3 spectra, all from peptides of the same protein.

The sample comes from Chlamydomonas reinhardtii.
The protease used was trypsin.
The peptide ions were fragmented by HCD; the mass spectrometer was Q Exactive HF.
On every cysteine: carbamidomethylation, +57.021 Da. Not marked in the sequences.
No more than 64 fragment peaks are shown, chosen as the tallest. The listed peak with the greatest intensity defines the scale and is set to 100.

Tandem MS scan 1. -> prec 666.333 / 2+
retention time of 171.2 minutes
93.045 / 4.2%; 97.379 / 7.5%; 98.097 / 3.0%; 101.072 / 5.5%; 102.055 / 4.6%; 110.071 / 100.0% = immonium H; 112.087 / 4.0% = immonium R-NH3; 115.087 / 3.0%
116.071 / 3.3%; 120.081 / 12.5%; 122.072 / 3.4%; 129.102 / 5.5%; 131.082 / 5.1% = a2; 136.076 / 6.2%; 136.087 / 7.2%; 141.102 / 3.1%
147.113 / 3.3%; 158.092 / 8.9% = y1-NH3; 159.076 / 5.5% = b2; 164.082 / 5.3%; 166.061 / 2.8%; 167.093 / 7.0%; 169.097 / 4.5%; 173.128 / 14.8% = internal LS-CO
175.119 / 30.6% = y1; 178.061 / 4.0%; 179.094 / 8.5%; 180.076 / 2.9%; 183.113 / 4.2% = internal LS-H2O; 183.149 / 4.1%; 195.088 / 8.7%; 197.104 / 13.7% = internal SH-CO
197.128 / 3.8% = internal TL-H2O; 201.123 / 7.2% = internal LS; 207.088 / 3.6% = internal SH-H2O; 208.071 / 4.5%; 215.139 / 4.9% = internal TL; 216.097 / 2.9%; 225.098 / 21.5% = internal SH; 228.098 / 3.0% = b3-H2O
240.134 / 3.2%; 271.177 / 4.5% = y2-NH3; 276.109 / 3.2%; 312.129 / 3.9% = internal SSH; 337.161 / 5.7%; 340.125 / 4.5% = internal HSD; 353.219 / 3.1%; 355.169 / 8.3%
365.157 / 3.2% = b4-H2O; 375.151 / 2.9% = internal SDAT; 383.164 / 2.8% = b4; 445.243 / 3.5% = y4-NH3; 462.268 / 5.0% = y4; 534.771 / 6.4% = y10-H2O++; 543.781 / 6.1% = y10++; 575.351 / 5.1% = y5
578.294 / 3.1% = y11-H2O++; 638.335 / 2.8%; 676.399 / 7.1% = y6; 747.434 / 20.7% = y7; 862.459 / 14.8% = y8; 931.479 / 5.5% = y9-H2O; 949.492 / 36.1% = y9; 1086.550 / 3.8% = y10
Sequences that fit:
1. ASSHSDATLSSLR [0.99]

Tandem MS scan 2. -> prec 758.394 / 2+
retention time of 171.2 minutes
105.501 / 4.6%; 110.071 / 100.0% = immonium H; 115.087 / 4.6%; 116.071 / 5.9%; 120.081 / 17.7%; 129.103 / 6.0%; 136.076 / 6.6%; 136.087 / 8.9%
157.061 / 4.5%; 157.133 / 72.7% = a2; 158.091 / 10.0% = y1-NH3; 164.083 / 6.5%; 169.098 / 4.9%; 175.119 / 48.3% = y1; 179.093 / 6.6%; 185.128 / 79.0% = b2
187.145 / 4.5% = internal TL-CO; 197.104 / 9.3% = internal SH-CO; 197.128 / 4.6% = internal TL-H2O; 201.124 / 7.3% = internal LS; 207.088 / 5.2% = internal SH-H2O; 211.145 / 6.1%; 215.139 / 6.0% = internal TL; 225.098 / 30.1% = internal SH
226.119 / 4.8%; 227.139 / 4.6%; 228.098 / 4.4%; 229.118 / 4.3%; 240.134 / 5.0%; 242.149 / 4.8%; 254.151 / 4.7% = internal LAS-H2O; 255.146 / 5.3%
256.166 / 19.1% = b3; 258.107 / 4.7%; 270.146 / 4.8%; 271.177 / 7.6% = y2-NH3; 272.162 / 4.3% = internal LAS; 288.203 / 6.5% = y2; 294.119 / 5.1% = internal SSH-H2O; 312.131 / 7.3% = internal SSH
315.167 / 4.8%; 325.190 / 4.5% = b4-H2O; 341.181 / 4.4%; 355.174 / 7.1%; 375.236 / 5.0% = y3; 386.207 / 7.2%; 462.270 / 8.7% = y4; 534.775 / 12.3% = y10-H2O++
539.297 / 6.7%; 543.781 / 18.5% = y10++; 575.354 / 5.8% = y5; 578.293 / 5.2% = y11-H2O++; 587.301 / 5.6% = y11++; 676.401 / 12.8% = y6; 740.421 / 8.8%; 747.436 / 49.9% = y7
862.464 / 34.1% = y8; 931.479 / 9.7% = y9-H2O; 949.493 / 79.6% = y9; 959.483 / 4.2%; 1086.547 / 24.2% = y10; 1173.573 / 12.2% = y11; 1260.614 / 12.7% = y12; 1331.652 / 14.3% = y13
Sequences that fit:
1. ALASSHSDATLSSLR [0.99]

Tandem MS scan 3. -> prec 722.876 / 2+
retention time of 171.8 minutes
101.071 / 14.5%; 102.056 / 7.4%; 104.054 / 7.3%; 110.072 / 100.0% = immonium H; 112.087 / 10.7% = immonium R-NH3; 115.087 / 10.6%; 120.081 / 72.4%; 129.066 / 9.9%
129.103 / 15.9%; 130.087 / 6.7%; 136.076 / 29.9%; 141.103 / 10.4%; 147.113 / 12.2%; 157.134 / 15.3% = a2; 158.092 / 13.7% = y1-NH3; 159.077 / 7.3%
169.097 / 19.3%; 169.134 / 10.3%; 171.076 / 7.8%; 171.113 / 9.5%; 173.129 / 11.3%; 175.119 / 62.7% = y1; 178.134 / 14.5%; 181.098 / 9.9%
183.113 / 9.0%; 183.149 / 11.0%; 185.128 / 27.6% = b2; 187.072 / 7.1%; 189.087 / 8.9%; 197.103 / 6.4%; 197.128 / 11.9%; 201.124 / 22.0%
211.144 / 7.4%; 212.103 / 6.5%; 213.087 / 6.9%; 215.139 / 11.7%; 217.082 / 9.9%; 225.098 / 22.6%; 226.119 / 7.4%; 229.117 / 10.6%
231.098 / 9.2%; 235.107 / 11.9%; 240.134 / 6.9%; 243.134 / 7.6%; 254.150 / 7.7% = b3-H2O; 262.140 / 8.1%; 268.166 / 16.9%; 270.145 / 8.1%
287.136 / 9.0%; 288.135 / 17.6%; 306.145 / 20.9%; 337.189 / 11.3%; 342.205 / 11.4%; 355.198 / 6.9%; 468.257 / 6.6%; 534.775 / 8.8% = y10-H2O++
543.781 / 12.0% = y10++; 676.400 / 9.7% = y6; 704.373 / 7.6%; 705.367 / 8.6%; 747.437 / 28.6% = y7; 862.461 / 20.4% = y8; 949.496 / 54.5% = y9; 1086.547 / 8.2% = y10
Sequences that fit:
1. LASSHSDATLSSLR [0.99]

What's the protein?
Flagellar radial spoke protein 2 (RSP2, Q6UBQ3).

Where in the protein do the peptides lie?
ALASSHSDATLSSLR (470-484), LASSHSDATLSSLR (471-484), ASSHSDATLSSLR (472-484).

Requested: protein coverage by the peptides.
15 out of 738 residues (2%).